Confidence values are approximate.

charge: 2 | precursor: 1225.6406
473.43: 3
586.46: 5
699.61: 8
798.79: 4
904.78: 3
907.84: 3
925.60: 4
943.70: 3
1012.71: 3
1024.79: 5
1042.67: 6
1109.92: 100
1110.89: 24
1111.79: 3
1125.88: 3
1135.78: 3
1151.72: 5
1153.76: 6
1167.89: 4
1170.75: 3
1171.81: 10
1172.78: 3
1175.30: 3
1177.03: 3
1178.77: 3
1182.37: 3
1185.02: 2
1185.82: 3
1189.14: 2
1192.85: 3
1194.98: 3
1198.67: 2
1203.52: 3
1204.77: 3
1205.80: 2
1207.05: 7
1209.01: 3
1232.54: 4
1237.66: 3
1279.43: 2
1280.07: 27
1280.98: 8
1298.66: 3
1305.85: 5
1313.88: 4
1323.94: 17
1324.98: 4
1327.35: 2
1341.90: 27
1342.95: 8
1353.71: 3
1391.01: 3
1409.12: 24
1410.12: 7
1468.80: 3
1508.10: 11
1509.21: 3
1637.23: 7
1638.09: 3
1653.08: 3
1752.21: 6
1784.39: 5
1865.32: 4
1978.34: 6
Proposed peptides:
1. SELSSYFEVEGIPTLVILGPDGK, 0.99
Monoisotopic mass: 2449.2628 Da; Error: +1.6 ppm; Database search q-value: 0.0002; Neutral mass: 2449.267 Da
Explained peaks:
473.43	y5
586.46	y6
699.61	y7
798.79	y8
925.60	b8-H2O
943.70	b8
1024.79	b9-H2O
1042.67	b9
1109.92	y11
1110.89	y11 13C
1153.76	b10-H2O
1171.81	b10
1172.78	b10 13C
1182.37	y22++
1280.07	y13
1280.98	y13 13C
1313.88	a12
1323.94	b12-H2O
1324.98	b12-H2O 13C
1341.90	b12
1342.95	b12 13C
1391.01	y14-H2O
1409.12	y14
1410.12	y14 13C
1508.10	y15
1509.21	y15 13C
1637.23	y16
1638.09	y16 13C
1653.08	b15
1752.21	b16
1784.39	y17
1865.32	b17
1978.34	b18

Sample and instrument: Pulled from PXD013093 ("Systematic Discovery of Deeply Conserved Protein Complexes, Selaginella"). Sample organism: Selaginella moellendorffii. Recorded for this sample: run type: fraction series; material: green tissue; extract: native protein extract, size exclusion chromatography; fraction: SEC fraction 23. enzyme=trypsin. Which instrument? Orbitrap Fusion Lumos. Expect fragment mass errors of up to 0.5 m/z.